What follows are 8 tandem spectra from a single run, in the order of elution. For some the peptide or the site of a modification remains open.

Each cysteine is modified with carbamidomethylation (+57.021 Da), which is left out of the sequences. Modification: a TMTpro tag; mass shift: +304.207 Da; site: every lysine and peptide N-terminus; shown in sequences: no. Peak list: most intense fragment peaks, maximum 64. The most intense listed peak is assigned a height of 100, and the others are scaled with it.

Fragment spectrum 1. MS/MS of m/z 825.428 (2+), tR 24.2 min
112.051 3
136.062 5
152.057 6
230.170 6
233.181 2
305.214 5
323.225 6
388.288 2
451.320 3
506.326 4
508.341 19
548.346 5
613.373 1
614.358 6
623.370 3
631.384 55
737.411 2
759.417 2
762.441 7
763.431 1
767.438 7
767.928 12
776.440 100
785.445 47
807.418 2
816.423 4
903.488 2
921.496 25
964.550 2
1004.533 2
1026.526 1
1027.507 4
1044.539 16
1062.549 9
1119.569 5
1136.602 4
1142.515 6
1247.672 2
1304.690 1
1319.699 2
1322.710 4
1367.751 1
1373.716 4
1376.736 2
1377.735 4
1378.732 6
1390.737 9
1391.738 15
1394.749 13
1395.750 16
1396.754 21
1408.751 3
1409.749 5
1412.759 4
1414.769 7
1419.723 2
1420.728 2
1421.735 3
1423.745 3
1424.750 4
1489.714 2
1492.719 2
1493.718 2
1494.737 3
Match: SRT(+79.97)PSNDGK, 98%
Calculated mass: 1648.8431 Da | Bonds covered: 6 of 8 | Organism: Homo sapiens | Neutral mass: 1648.841 Da
Fragment annotation:
112.051 3 ?
136.062 5 ?
152.057 6 ?
230.170 6 ?
233.181 2 ?
305.214 5 tag ion
323.225 6 ?
388.288 2 ?
451.320 3 y1
506.326 4 ?
508.341 19 y2
548.346 5 b2
613.373 1 ?
614.358 6 ?
623.370 3 y3
631.384 55 b3-H3PO4
737.411 2 y4
759.417 2 ?
762.441 7 ?
763.431 1 ?
767.438 7 ?
767.928 12 ?
776.440 100 precursor-H3PO4 2+
785.445 47 ?
807.418 2 y5-NH3
816.423 4 precursor-H2O 2+
903.488 2 y6-H2O
921.496 25 y6
964.550 2 ?
1004.533 2 y7-H3PO4
1026.526 1 ?
1027.507 4 ?
1044.539 16 b7-H3PO4
1062.549 9 ?
1119.569 5 ?
1136.602 4 ?
1142.515 6 b7
1247.672 2 ?
1304.690 1 ?
1319.699 2 ?
1322.710 4 ?
1367.751 1 ?
1373.716 4 ?
1376.736 2 ?
1377.735 4 ?
1378.732 6 ?
1390.737 9 ?
1391.738 15 ?
1394.749 13 ?
1395.750 16 ?
1396.754 21 ?
1408.751 3 ?
1409.749 5 ?
1412.759 4 ?
1414.769 7 ?
1419.723 2 ?
1420.728 2 ?
1421.735 3 ?
1423.745 3 ?
1424.750 4 ?
1489.714 2 ?
1492.719 2 ?
1493.718 2 ?
1494.737 3 ?

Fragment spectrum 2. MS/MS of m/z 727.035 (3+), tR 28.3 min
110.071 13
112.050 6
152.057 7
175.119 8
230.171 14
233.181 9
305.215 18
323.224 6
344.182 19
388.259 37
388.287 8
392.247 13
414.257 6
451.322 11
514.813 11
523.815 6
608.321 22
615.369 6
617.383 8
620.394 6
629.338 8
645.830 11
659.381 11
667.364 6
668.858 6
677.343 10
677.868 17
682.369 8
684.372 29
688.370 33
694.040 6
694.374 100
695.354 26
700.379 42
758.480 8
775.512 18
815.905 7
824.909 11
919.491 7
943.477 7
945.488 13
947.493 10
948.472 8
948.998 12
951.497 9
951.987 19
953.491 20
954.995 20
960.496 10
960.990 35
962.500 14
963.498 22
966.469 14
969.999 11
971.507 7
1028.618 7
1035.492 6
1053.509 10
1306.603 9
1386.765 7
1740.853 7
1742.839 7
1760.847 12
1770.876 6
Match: SSESPSSSPSS(+79.97)PARK, 90%; or SSESPSSSPS(+79.97)SPARK, 5%
Calculated mass: 2178.0815 Da | Bonds covered: 7 of 14 | Organism: Homo sapiens | Neutral mass: 2178.083 Da
Fragment annotation for the first candidate:
110.071 13 ?
112.050 6 ?
152.057 7 ?
175.119 8 ?
230.171 14 ?
233.181 9 ?
305.215 18 tag ion
323.224 6 ?
344.182 19 ?
388.259 37 y4 2+
388.287 8 ?
392.247 13 b1
414.257 6 ?
451.322 11 y1
514.813 11 y7-H3PO4 2+
523.815 6 ?
608.321 22 b3
615.369 6 ?
617.383 8 ?
620.394 6 ?
629.338 8 ?
645.830 11 ?
659.381 11 ?
667.364 6 ?
668.858 6 ?
677.343 10 b4-H2O
677.868 17 ?
682.369 8 ?
684.372 29 ?
688.370 33 ?
694.040 6 ?
694.374 100 precursor-H3PO4 3+
695.354 26 b4
700.379 42 ?
758.480 8 y4-NH3
775.512 18 y4
815.905 7 b14-H3PO4 2+
824.909 11 ?
919.491 7 ?
943.477 7 ?
945.488 13 ?
947.493 10 ?
948.472 8 ?
948.998 12 ?
951.497 9 ?
951.987 19 ?
953.491 20 ?
954.995 20 ?
960.496 10 ?
960.990 35 ?
962.500 14 ?
963.498 22 ?
966.469 14 b7
969.999 11 ?
971.507 7 ?
1028.618 7 y7-H3PO4
1035.492 6 b8-H2O
1053.509 10 b8
1306.603 9 b11-H3PO4
1386.765 7 y11-H3PO4
1740.853 7 ?
1742.839 7 ?
1760.847 12 ?
1770.876 6 ?

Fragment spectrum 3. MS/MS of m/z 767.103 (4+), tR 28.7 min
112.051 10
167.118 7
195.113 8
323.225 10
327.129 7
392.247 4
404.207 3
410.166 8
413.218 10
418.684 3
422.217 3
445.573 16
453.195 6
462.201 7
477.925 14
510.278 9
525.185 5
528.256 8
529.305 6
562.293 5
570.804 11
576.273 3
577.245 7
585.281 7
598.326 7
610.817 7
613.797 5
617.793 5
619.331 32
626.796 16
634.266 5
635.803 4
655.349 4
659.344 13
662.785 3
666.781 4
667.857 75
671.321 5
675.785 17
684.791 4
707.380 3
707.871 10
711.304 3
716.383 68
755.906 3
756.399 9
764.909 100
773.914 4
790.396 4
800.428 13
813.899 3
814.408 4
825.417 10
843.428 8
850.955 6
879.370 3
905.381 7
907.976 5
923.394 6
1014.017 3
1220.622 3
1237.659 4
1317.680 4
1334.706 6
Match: SHS(+79.97)GTSPDNTAPPPPPPRPQPS(+79.97)HSR, 30%; or SHS(+79.97)GTSPDNTAPPPPPPRPQPSHS(+79.97)R, 30%; or SHSGTS(+79.97)PDNTAPPPPPPRPQPS(+79.97)HSR, 15%; or SHSGTS(+79.97)PDNTAPPPPPPRPQPSHS(+79.97)R, 15%
Organism: Homo sapiens | Neutral mass: 3064.383 Da
Fragment annotation for the first candidate:
112.051 10 ?
167.118 7 int(PP-CO)
195.113 8 int(PP)
323.225 10 ?
327.129 7 int(PDN)
392.247 4 b1
404.207 3 ?
410.166 8 ?
413.218 10 ?
418.684 3 b5-H2O 2+
422.217 3 b6-H3PO4 2+
445.573 16 ?
453.195 6 ?
462.201 7 b6-H2O 2+
477.925 14 ?
510.278 9 ?
525.185 5 ?
528.256 8 b8-H3PO4 2+
529.305 6 b2
562.293 5 ?
570.804 11 y10-H3PO4 2+
576.273 3 ?
577.245 7 b8 2+
585.281 7 b9-H3PO4 2+
598.326 7 b3-H3PO4
610.817 7 ?
613.797 5 ?
617.793 5 ?
619.331 32 y11-H3PO4 2+
626.796 16 ?
634.266 5 b9 2+
635.803 4 b10-H3PO4 2+
655.349 4 b4-H3PO4
659.344 13 ?
662.785 3 ?
666.781 4 ?
667.857 75 y12-H3PO4 2+
671.321 5 b11-H3PO4 2+
675.785 17 b10-H2O 2+
684.791 4 b10 2+
707.380 3 ?
707.871 10 ?
711.304 3 b11-H2O 2+
716.383 68 y13-H3PO4 2+
755.906 3 ?
756.399 9 b5-H3PO4
764.909 100 y14-H3PO4 2+
773.914 4 ?
790.396 4 y7-H3PO4
800.428 13 y15-H3PO4 2+
813.899 3 y14 2+
814.408 4 ?
825.417 10 ?
843.428 8 b6-H3PO4
850.955 6 y16-H3PO4 2+
879.370 3 ?
905.381 7 ?
907.976 5 y17-H3PO4 2+
923.394 6 b6-H2O
1014.017 3 y19-H3PO4 2+
1220.622 3 ?
1237.659 4 y11-H3PO4
1317.680 4 ?
1334.706 6 y12-H3PO4

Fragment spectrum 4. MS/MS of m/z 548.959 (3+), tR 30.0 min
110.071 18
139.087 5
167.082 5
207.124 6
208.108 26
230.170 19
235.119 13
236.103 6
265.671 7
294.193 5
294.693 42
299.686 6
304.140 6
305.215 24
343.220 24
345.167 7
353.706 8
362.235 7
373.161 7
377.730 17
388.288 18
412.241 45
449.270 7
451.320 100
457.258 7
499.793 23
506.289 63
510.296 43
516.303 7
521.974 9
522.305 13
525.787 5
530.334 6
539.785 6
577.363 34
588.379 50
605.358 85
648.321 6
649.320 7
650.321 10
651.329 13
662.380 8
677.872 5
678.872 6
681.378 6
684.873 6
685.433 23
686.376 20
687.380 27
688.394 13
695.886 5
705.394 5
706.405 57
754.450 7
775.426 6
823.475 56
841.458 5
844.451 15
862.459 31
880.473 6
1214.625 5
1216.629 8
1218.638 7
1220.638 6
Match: GSGVTSS(+79.97)PHK, 98%
Calculated mass: 1643.8529 Da | Bonds covered: 8 of 9 | Organism: Homo sapiens | Neutral mass: 1643.855 Da
Fragment annotation:
110.071 18 immonium H
139.087 5 ?
167.082 5 ?
207.124 6 int(PH-CO)
208.108 26 ?
230.170 19 ?
235.119 13 int(PH)
236.103 6 ?
265.671 7 ?
294.193 5 ?
294.693 42 y2 2+
299.686 6 ?
304.140 6 ?
305.215 24 tag ion
343.220 24 y3 2+
345.167 7 ?
353.706 8 ?
362.235 7 b1
373.161 7 ?
377.730 17 y4-H3PO4 2+
388.288 18 ?
412.241 45 ?
449.270 7 b2
451.320 100 y1
457.258 7 ?
499.793 23 ?
506.289 63 b3
510.296 43 ?
516.303 7 precursor-H3PO4 3+
521.974 9 ?
522.305 13 ?
525.787 5 ?
530.334 6 ?
539.785 6 ?
577.363 34 a4
588.379 50 y2
605.358 85 b4
648.321 6 ?
649.320 7 ?
650.321 10 ?
651.329 13 ?
662.380 8 ?
677.872 5 ?
678.872 6 ?
681.378 6 ?
684.873 6 ?
685.433 23 y3
686.376 20 ?
687.380 27 ?
688.394 13 b5-H2O
695.886 5 ?
705.394 5 ?
706.405 57 b5
754.450 7 y4-H3PO4
775.426 6 b6-H2O
823.475 56 ?
841.458 5 ?
844.451 15 ?
862.459 31 b7-H3PO4
880.473 6 ?
1214.625 5 ?
1216.629 8 ?
1218.638 7 ?
1220.638 6 ?

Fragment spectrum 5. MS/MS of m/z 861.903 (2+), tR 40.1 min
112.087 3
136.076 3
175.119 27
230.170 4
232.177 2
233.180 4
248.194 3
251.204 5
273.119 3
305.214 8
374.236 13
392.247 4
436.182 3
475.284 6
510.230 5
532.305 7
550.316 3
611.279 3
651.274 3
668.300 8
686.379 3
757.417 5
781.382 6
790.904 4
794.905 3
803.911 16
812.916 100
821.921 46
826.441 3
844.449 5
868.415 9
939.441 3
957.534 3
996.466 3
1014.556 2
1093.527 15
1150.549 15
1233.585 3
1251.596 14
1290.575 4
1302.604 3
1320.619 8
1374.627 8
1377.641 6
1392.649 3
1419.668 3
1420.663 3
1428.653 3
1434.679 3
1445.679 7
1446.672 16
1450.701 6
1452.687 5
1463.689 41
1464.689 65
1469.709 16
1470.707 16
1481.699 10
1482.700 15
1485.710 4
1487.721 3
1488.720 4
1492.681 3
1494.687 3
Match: S(+79.97)TGPGASLGTGYDR, 90%; or ST(+79.97)GPGASLGTGYDR, 5%
Calculated mass: 1721.7946 Da | Bonds covered: 10 of 13 | Organism: Homo sapiens | Neutral mass: 1721.791 Da
Fragment annotation for the first candidate:
112.087 3 immonium R-NH3
136.076 3 immonium Y
175.119 27 y1
230.170 4 ?
232.177 2 ?
233.180 4 ?
248.194 3 ?
251.204 5 ?
273.119 3 y2-NH3
305.214 8 tag ion
374.236 13 ?
392.247 4 ?
436.182 3 y3-NH3
475.284 6 b2-H3PO4
510.230 5 y4
532.305 7 b3-H3PO4
550.316 3 ?
611.279 3 y5
651.274 3 y6-NH3
668.300 8 y6
686.379 3 b5-H3PO4
757.417 5 b6-H3PO4
781.382 6 y7
790.904 4 ?
794.905 3 ?
803.911 16 ?
812.916 100 precursor-H3PO4 2+
821.921 46 ?
826.441 3 ?
844.449 5 b7-H3PO4
868.415 9 y8
939.441 3 ?
957.534 3 b8-H3PO4
996.466 3 y10
1014.556 2 b9-H3PO4
1093.527 15 y11
1150.549 15 y12
1233.585 3 y13-H2O
1251.596 14 y13
1290.575 4 ?
1302.604 3 ?
1320.619 8 ?
1374.627 8 ?
1377.641 6 ?
1392.649 3 ?
1419.668 3 ?
1420.663 3 ?
1428.653 3 ?
1434.679 3 ?
1445.679 7 ?
1446.672 16 ?
1450.701 6 b13-H3PO4
1452.687 5 ?
1463.689 41 ?
1464.689 65 ?
1469.709 16 ?
1470.707 16 ?
1481.699 10 ?
1482.700 15 ?
1485.710 4 ?
1487.721 3 ?
1488.720 4 ?
1492.681 3 ?
1494.687 3 ?

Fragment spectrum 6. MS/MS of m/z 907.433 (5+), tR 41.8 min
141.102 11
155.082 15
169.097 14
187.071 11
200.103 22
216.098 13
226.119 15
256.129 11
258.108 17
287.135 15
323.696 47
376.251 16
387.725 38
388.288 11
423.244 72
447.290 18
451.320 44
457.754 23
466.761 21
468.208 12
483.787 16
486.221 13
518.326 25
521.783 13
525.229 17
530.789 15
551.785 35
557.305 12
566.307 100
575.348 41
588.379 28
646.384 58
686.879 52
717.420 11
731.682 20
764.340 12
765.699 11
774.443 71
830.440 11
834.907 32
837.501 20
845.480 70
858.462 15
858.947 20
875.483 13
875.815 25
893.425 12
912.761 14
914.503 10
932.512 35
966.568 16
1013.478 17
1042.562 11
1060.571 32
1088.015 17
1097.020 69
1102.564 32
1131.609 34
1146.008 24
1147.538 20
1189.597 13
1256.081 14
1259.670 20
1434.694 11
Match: AAAGAQASQAQLGEAAGPASETPAGTES(+79.97)PHSSASPCQEHK, 85%; or AAAGAQASQAQLGEAAGPASETPAGT(+79.97)ESPHSSASPCQEHK, 15%
Calculated mass: 4532.1161 Da | Bonds covered: 20 of 39 | Organism: Homo sapiens | Neutral mass: 4532.129 Da
Fragment annotation for the first candidate:
141.102 11 int(PA-CO)
155.082 15 int(GP)
169.097 14 int(PA)
187.071 11 int(GE)
200.103 22 int(AQ)
216.098 13 int(SQ)
226.119 15 int(AGP)
256.129 11 int(PAS)
258.108 17 int(QE)
287.135 15 int(QAS)
323.696 47 ?
376.251 16 b1
387.725 38 ?
388.288 11 ?
423.244 72 y4 2+
447.290 18 b2
451.320 44 y1
457.754 23 ?
466.761 21 ?
468.208 12 ?
483.787 16 ?
486.221 13 int(PASET)
518.326 25 b3
521.783 13 ?
525.229 17 ?
530.789 15 ?
551.785 35 y6 2+
557.305 12 ?
566.307 100 ?
575.348 41 b4
588.379 28 y2
646.384 58 b5
686.879 52 ?
717.420 11 y3
731.682 20 ?
764.340 12 y18 3+
765.699 11 ?
774.443 71 b6
830.440 11 ?
834.907 32 y12 2+
837.501 20 ?
845.480 70 b7
858.462 15 ?
858.947 20 ?
875.483 13 ?
875.815 25 ?
893.425 12 ?
912.761 14 ?
914.503 10 b8-H2O
932.512 35 b8
966.568 16 ?
1013.478 17 ?
1042.562 11 b9-H2O
1060.571 32 b9
1088.015 17 ?
1097.020 69 y18-H3PO4 2+
1102.564 32 y6
1131.609 34 b10
1146.008 24 y18 2+
1147.538 20 y19-H3PO4 2+
1189.597 13 y7
1256.081 14 ?
1259.670 20 b11
1434.694 11 y10

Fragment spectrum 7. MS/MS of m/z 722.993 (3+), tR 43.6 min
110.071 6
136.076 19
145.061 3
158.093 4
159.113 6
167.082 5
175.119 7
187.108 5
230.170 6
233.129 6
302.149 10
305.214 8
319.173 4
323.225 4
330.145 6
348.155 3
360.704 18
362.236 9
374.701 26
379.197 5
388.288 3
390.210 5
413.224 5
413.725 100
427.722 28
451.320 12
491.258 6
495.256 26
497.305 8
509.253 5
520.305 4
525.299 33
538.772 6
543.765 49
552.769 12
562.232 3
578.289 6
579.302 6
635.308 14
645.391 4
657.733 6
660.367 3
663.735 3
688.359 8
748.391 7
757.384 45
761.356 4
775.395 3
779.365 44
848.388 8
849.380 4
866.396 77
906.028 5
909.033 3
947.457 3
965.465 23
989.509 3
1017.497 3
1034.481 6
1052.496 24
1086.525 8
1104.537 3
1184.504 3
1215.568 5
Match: GYYS(+79.97)PYSVSGSGSTAGSR, 99%
Calculated mass: 2165.9591 Da | Bonds covered: 14 of 17 | Organism: Homo sapiens | Neutral mass: 2165.957 Da
Fragment annotation:
110.071 6 ?
136.076 19 immonium Y
145.061 3 int(SG)
158.093 4 y1-NH3
159.113 6 int(SV-CO)
167.082 5 ?
175.119 7 y1
187.108 5 int(SV)
230.170 6 ?
233.129 6 ?
302.149 10 y3-NH3
305.214 8 tag ion
319.173 4 y3
323.225 4 ?
330.145 6 int(PYS-H2O)
348.155 3 int(PYS)
360.704 18 ?
362.236 9 b1
374.701 26 ?
379.197 5 ?
388.288 3 ?
390.210 5 y4
413.224 5 ?
413.725 100 ?
427.722 28 ?
451.320 12 ?
491.258 6 y5
495.256 26 ?
497.305 8 a2
509.253 5 ?
520.305 4 ?
525.299 33 b2
538.772 6 ?
543.765 49 ?
552.769 12 ?
562.232 3 ?
578.289 6 y6
579.302 6 ?
635.308 14 y7
645.391 4 ?
657.733 6 ?
660.367 3 a3
663.735 3 ?
688.359 8 b3
748.391 7 ?
757.384 45 b4-H3PO4
761.356 4 y9-H2O
775.395 3 ?
779.365 44 y9
848.388 8 y10-H2O
849.380 4 ?
866.396 77 y10
906.028 5 ?
909.033 3 ?
947.457 3 y11-H2O
965.465 23 y11
989.509 3 ?
1017.497 3 b6-H3PO4
1034.481 6 y12-H2O
1052.496 24 y12
1086.525 8 ?
1104.537 3 b7-H3PO4
1184.504 3 b7-H2O
1215.568 5 y13

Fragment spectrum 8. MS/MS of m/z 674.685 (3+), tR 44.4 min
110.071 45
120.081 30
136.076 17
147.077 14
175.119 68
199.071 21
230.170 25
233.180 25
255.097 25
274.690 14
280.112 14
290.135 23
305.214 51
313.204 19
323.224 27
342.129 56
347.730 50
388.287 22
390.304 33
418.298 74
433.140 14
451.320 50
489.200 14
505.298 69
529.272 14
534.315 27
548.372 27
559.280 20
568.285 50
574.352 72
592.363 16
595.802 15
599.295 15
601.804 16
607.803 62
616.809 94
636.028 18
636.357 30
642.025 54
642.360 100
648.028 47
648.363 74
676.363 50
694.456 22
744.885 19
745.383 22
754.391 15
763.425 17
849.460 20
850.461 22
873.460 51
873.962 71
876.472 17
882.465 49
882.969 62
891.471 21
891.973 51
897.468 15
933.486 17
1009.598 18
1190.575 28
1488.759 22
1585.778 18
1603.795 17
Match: ISSPEDIS(+79.97)DSKR, 40%; or ISS(+79.97)PEDISDSKR, 40%; or IS(+79.97)SPEDISDSKR, 10%
Organism: Homo sapiens | Neutral mass: 2021.033 Da
Fragment annotation for the first candidate:
110.071 45 ?
120.081 30 ?
136.076 17 ?
147.077 14 ?
175.119 68 y1
199.071 21 ?
230.170 25 ?
233.180 25 ?
255.097 25 ?
274.690 14 ?
280.112 14 ?
290.135 23 ?
305.214 51 tag ion
313.204 19 ?
323.224 27 ?
342.129 56 ?
347.730 50 y3 2+
388.287 22 ?
390.304 33 a1
418.298 74 b1
433.140 14 ?
451.320 50 ?
489.200 14 ?
505.298 69 ?
529.272 14 ?
534.315 27 ?
548.372 27 ?
559.280 20 ?
568.285 50 ?
574.352 72 b3-H2O
592.363 16 b3
595.802 15 ?
599.295 15 ?
601.804 16 ?
607.803 62 ?
616.809 94 ?
636.028 18 ?
636.357 30 ?
642.025 54 precursor-H3PO4 3+
642.360 100 precursor-H3PO4 3+ iso1
648.028 47 ?
648.363 74 ?
676.363 50 ?
694.456 22 y3
744.885 19 ?
745.383 22 ?
754.391 15 ?
763.425 17 ?
849.460 20 ?
850.461 22 ?
873.460 51 ?
873.962 71 ?
876.472 17 ?
882.465 49 ?
882.969 62 ?
891.471 21 ?
891.973 51 ?
897.468 15 ?
933.486 17 b6
1009.598 18 ?
1190.575 28 ?
1488.759 22 ?
1585.778 18 ?
1603.795 17 ?

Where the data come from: In terms of species, the sample is from Homo sapiens. The digest was prepared with trypsin. The spectra come from Orbitrap Exploris 480, and fragmentation was by HCD.